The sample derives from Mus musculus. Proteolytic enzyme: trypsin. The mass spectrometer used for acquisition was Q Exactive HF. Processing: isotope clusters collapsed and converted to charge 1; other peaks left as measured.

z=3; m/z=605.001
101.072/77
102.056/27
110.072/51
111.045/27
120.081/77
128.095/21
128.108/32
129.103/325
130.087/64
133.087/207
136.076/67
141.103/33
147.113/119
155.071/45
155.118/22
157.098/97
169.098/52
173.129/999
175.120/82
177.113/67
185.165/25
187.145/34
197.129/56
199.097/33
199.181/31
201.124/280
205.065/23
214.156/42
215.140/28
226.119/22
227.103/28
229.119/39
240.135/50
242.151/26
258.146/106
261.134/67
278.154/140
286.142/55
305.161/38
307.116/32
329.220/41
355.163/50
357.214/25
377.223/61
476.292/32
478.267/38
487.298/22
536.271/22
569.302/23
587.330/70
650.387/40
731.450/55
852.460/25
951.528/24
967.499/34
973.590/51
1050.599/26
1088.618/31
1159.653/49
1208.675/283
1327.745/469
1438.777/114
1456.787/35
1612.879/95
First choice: TVGVEPAADGK(cam)GVVVVMK
Est. probability: 70%
Interpreted peaks: 173.13: a2 | 1327.75: y13 | 129.10: y1-H2O | 201.12: b2 | 278.15: y2 | 147.11: y1 | 1438.78: y14-H2O | 258.15: b3 | 157.10: internal VG | 1612.88: y16 | 130.09: y1-NH3 | 377.22: y3 | 731.45: y7 | 286.14: internal GVE | 169.10: internal PA | 973.59: y9 | 240.14: b3-H2O | 355.16: internal PAAD | 1159.65: y11 | 329.22: a4 | 229.12: internal VE | 1456.79: y14 | 141.10: internal PA-CO | 476.29: y4 | 1088.62: y10 | 227.10: internal EP | 102.06: immonium E | 357.21: b4 | 487.30: y9^2